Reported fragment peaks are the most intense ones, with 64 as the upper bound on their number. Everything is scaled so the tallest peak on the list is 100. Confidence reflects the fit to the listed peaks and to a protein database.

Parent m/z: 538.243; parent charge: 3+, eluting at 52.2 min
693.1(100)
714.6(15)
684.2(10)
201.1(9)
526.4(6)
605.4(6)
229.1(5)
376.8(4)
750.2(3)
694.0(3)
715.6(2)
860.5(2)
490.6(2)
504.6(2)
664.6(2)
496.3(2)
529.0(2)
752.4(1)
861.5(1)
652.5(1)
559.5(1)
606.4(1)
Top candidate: DIGYHFPDTAGEYK [90%]
Share of listed intensity explained: 69%
Bonds covered: 1 of 13
Taxon: Bacteroides thetaiotaomicron
Order not shown by the fragments: D1-I2, G3-K14
What each peak is:
201.1,a2
229.1,b2
684.2,y12-H2O²⁺ or y12-NH3²⁺
693.1,y12²⁺

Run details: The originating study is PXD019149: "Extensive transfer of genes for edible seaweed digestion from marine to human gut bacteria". Sample source (organism): Bacteroides thetaiotaomicron. Sample conditions: strain: 3731. Digestion was done with trypsin. Acquisition: CID on LTQ Orbitrap Classic. Fragment m/z values are accurate only to about 0.5.